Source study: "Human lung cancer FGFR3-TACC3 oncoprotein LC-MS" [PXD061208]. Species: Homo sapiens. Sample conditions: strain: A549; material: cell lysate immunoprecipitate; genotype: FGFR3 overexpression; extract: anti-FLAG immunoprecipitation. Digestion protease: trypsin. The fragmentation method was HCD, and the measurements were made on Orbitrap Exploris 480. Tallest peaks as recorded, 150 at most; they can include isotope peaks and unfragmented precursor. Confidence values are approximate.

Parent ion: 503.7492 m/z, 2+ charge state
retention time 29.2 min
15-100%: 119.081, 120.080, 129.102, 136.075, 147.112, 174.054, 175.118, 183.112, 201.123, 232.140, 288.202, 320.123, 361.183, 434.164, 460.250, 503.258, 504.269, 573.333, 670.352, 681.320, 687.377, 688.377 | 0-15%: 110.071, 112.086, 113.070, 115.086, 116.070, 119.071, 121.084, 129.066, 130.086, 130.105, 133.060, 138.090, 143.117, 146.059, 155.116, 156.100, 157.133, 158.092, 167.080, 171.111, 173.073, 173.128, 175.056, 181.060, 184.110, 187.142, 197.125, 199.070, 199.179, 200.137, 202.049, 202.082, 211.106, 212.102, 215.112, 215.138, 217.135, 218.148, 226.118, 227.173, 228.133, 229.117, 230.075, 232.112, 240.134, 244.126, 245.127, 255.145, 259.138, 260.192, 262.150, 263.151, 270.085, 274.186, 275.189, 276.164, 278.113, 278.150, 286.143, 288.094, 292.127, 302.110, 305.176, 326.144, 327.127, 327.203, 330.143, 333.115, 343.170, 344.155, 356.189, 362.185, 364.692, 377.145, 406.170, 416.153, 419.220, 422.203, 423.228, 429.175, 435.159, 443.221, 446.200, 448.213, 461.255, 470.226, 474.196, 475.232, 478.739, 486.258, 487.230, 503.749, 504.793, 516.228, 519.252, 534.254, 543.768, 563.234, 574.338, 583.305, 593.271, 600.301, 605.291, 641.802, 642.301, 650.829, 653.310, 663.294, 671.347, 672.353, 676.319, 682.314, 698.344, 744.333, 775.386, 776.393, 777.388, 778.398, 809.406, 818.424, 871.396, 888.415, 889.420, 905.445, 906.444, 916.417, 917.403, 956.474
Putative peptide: TW[Dioxidation]NLVEGR - 90%
Formula: C43H67N13O15; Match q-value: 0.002; Observed mass: 1005.484 Da
Peak labels: y6 at 687.377, y4 at 460.250, y1 at 175.118, y2 at 232.140, y3 at 361.183, y5 at 573.333, y6 M+1 at 688.377, b2 at 320.123, y6-NH3 at 670.352, b3 at 434.164, y1-NH3 at 158.092, y7-NH3 at 888.415, y7 at 905.445, y4 M+1 at 461.255, y5 M+1 at 574.338, imm. R-NH3 at 112.086, a2 at 292.127, y2-NH3 at 215.112, precursor 2+ at 503.749, y7-NH3 M+1 at 889.420, y7 M+1 at 906.444, internal-W[Dioxidation]NL at 446.200, y3-H2O at 343.170, y3 M+1 at 362.185, y4-NH3 at 443.221, internal-NLV at 327.203, y3-NH3 at 344.155, a3 at 406.170, b3-H2O at 416.153, b2-H2O at 302.110